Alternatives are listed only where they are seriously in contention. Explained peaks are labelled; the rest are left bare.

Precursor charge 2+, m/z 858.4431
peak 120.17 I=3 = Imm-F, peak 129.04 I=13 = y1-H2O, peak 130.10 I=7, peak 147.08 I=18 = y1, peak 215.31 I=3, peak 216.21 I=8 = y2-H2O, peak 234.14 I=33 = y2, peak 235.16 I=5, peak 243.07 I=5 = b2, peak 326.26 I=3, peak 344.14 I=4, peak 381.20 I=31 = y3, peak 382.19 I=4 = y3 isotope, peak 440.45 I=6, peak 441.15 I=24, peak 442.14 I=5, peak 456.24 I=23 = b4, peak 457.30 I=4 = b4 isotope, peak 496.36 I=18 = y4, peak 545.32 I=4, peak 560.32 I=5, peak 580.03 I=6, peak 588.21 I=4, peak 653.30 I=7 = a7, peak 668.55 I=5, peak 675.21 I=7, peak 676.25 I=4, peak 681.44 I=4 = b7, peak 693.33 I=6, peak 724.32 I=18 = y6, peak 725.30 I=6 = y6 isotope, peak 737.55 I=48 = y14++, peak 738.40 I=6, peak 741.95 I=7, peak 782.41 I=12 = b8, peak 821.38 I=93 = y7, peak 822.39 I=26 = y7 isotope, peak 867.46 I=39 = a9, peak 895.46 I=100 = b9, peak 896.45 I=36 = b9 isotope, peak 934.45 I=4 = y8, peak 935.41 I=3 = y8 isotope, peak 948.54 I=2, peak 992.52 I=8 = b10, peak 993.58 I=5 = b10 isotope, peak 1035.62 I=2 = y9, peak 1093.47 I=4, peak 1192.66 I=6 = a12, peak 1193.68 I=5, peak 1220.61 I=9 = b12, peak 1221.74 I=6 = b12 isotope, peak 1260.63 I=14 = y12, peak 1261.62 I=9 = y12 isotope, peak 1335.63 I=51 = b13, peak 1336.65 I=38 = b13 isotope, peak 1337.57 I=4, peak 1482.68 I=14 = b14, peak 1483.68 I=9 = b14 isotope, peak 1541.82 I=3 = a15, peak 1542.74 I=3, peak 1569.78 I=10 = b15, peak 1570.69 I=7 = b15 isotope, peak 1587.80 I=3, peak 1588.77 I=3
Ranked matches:
- IEGRPGATLPPMDFSK (0.99)
Mods: none
Calculated monoisotopic mass: 1714.8712 Da
Precursor mass error: +0.2 ppm
Share of listed intensity explained: 85%
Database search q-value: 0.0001
Residues the ladder does not order: I1-E2, G3-R4, P5-A7, P11-M12

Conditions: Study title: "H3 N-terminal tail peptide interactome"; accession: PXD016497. Sample species: Xenopus laevis. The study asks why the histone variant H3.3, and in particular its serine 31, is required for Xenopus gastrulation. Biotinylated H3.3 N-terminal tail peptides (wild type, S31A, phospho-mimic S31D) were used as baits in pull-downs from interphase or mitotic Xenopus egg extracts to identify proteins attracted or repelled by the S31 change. Sample details: material: egg extract; extract: biotinylated H3.3 N-terminal tail peptide pull-down, streptavidin beads. The digesting enzyme was trypsin. Tandem mass spectra were obtained on Orbitrap Fusion by means of HCD fragmentation. Expect fragment mass errors of up to 0.5 m/z.